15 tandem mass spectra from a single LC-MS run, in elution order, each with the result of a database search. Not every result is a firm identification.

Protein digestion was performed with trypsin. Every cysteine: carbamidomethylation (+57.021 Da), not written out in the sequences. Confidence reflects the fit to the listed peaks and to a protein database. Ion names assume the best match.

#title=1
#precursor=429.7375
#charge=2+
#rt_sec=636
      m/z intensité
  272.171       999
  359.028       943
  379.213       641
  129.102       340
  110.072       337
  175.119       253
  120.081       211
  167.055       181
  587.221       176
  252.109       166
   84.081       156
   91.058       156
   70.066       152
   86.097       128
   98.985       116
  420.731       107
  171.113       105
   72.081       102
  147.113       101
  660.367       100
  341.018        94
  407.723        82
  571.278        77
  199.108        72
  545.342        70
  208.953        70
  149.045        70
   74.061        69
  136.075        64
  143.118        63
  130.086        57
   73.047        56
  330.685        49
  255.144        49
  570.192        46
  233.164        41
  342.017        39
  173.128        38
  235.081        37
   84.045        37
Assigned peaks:
175.119 y1
545.342 y4
660.367 y5
330.685 y5++
379.213 y6++
199.108 b2
74.061 a1
171.113 a2
420.731 parent-H2O++
70.066 imm. P
84.045 imm. E-H2O
84.081 imm. K-NH3
86.097 imm. L/I
Peptide call: TPDEIKR
Confidence: 60%
Also possible: none of these - 40%
Observed mass: 857.460 Da

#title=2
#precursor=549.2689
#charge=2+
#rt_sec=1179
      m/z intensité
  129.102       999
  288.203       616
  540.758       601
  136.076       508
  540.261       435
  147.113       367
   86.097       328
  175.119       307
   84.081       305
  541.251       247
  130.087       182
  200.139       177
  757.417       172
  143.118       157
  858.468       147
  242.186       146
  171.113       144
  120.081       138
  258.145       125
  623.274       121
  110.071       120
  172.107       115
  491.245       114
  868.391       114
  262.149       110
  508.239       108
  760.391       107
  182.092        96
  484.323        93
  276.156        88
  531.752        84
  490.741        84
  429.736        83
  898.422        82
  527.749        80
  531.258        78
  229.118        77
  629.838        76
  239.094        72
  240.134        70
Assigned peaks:
147.113 y1
276.156 y2
508.239 y4
623.274 y5
898.422 y7
129.102 y1-H2O
130.087 y1-NH3
258.145 y2-H2O
182.092 b2-H2O
172.107 a2
540.261 parent-H2O++
540.758 parent-NH3++
84.081 imm. K-NH3
120.081 imm. F
Peptide call: QAFKDTMEK
Confidence: 90%
Calculated monoisotopic mass: 1096.5223 Da
Error: +0.9 ppm
Explained intensity: 47%
Observed mass: 1096.523 Da
Stretches of unproven order: Q1-A2, F3-K4, T6-M7

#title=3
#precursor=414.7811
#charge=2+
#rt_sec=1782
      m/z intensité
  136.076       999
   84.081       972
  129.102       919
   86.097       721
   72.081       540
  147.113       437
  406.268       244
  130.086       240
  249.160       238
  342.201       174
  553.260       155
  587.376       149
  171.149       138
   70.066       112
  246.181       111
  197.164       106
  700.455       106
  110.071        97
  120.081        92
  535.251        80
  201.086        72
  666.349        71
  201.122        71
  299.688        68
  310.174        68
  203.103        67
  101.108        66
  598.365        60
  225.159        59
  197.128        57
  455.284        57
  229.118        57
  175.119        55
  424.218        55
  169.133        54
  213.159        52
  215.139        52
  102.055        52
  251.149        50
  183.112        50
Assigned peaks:
147.113 y1
246.181 y2
587.376 y5
700.455 y6
129.102 y1-H2O
130.086 y1-NH3
225.159 b2-NH3
101.108 a1
406.268 parent-NH3++
342.201 internal-LVE
455.284 internal-LVEI
72.081 imm. V
84.081 imm. K-NH3
86.097 imm. L/I
102.055 imm. E
Peptide call: KLVEIVK
Confidence: 70%
Also possible: none of these - 30%
Observed mass: 827.548 Da

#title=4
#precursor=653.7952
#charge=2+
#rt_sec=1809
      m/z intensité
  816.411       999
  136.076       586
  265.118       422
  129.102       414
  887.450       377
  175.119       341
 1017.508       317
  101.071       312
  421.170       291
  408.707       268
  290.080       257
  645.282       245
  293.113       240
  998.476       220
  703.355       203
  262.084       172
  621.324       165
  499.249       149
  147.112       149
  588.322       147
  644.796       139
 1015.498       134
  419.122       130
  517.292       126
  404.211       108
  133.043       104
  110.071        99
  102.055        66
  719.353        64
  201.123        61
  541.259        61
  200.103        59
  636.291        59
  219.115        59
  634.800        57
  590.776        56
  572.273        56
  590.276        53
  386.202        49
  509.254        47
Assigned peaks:
175.119 y1
588.322 y4
703.355 y5
1017.508 y8
509.254 y8++
290.080 b2
419.122 b3
133.043 a1
262.084 a2
645.282 parent-NH3++
102.055 imm. E
Peptide call: CEEGKDNWIR
Confidence: 80%
Also possible: none of these - 20%
Observed mass: 1305.576 Da

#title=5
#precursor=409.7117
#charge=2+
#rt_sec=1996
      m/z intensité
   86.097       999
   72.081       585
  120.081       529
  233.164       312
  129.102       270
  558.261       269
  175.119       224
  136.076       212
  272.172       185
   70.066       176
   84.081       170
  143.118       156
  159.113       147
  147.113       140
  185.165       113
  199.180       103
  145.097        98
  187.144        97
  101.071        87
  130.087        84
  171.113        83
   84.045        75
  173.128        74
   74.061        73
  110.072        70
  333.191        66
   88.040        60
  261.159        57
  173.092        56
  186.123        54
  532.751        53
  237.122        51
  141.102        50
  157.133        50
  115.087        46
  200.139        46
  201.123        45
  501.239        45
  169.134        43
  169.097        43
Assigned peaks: none made
Peptide call: none found
Observed mass: 817.409 Da

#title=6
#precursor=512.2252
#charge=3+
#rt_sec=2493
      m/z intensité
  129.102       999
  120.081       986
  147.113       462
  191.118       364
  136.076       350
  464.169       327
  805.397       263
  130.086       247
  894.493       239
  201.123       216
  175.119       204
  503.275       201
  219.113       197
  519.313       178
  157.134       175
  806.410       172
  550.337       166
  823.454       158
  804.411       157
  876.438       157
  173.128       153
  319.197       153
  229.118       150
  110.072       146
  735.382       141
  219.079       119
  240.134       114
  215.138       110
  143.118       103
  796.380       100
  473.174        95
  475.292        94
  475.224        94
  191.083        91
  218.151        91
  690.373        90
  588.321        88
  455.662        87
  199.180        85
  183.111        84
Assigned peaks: none made
Peptide call: unidentified
Observed mass: 1533.654 Da

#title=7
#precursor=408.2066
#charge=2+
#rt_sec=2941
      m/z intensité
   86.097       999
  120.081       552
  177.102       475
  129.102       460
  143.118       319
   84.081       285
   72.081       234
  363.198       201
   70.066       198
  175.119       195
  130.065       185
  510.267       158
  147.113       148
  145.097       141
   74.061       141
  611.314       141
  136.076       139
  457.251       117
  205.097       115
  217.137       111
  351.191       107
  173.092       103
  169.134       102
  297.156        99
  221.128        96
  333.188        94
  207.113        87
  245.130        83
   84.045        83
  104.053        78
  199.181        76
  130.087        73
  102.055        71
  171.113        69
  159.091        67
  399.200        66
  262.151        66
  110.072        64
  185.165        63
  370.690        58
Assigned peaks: none made
Peptide call: unidentified
Observed mass: 814.399 Da

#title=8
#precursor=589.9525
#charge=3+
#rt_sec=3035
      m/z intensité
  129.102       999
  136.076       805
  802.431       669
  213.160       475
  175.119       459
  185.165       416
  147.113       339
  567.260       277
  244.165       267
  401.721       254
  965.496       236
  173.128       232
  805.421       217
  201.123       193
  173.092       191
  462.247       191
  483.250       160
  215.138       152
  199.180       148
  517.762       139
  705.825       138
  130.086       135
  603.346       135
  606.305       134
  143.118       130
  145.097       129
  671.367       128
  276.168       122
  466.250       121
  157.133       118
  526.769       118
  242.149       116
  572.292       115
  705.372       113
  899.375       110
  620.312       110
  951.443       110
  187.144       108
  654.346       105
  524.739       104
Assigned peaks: none made
Peptide call: none found
Observed mass: 1766.836 Da

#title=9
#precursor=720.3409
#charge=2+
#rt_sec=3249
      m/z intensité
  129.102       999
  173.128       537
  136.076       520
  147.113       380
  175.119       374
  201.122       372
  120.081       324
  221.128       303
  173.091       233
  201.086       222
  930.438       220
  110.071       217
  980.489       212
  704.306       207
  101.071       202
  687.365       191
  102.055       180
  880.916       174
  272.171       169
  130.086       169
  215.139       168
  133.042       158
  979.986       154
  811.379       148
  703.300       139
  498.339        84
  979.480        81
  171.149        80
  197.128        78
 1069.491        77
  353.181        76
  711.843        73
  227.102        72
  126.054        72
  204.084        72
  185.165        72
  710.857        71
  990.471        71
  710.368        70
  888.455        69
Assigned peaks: none made
Peptide call: no reliable match
Observed mass: 1438.667 Da

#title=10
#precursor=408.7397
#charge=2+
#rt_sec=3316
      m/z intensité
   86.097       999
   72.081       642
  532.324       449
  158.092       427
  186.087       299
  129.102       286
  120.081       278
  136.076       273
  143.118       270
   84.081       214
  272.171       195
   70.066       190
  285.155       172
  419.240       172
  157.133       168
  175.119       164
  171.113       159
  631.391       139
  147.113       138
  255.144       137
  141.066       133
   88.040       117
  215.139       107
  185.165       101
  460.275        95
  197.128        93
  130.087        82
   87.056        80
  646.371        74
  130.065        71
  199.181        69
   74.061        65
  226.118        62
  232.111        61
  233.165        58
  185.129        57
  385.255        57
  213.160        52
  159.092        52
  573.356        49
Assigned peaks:
175.119 y1
272.171 y2
385.255 y3
532.324 y4
646.371 y5
171.113 b2
285.155 b3
158.092 y1-NH3
255.144 y2-NH3
143.118 a2
186.087 internal-AN
70.066 imm. P
72.081 imm. V
86.097 imm. L/I
87.056 imm. N
120.081 imm. F
Peptide call: VANFLPR
Confidence: 80%
Also possible: none of these - 20%
Observed mass: 815.465 Da

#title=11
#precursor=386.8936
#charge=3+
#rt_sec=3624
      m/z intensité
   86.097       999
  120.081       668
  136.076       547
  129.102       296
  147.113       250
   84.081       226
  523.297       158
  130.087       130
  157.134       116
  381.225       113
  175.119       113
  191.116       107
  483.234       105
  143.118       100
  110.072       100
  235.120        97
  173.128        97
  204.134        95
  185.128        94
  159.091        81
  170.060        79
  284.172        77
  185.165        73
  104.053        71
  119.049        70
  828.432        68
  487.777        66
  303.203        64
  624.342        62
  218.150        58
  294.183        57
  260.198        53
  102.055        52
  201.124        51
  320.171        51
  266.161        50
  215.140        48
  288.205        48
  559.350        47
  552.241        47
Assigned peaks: none made
Peptide call: no reliable match
Observed mass: 1157.659 Da

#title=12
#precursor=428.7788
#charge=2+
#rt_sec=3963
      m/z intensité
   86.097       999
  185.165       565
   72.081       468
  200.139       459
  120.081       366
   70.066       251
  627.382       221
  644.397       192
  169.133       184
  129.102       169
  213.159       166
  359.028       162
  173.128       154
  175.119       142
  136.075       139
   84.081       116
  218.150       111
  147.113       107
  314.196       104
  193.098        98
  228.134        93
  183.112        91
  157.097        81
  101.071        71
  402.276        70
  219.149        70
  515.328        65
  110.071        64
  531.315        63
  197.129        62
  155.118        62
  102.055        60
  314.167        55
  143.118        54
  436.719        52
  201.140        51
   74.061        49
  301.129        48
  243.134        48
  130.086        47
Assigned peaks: none made
Peptide call: unidentified
Observed mass: 855.543 Da

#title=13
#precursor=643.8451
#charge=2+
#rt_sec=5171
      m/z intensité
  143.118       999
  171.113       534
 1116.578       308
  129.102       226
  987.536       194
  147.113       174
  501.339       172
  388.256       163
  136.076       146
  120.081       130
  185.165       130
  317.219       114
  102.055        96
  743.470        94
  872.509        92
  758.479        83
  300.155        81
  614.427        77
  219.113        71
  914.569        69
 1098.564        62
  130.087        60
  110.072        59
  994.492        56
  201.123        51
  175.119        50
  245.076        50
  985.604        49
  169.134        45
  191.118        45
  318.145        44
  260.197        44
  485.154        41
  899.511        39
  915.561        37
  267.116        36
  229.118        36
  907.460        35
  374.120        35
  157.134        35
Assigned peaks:
147.113 y1
260.197 y2
1116.578 y10
171.113 b2
129.102 y1-H2O
130.087 y1-NH3
1098.564 y10-H2O
143.118 a2
110.072 imm. H
136.076 imm. Y
Peptide call: GLAGSYNHNILK
Confidence: 40%
Also possible: none of these - 60%
Observed mass: 1285.676 Da

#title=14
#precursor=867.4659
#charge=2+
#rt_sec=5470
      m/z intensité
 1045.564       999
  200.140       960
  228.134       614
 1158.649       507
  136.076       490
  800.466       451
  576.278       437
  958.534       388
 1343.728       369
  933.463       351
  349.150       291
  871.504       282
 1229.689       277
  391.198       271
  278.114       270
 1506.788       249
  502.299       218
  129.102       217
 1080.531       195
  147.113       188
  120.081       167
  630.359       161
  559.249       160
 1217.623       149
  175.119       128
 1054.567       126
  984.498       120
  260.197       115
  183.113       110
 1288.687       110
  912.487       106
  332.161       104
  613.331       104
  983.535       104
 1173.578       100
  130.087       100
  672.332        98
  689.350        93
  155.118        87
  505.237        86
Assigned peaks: none made
Peptide call: unidentified
Observed mass: 1732.917 Da

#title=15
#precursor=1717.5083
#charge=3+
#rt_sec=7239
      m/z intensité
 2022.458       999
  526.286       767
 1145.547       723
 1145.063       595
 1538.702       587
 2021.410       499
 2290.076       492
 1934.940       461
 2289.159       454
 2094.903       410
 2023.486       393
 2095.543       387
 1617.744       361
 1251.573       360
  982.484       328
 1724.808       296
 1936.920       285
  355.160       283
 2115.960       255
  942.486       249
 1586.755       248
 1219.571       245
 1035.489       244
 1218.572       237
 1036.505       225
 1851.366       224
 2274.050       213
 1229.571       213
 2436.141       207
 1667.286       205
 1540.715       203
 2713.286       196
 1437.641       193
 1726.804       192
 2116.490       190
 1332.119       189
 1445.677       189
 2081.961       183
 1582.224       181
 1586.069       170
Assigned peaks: none made
Peptide call: unidentified
Observed mass: 5149.503 Da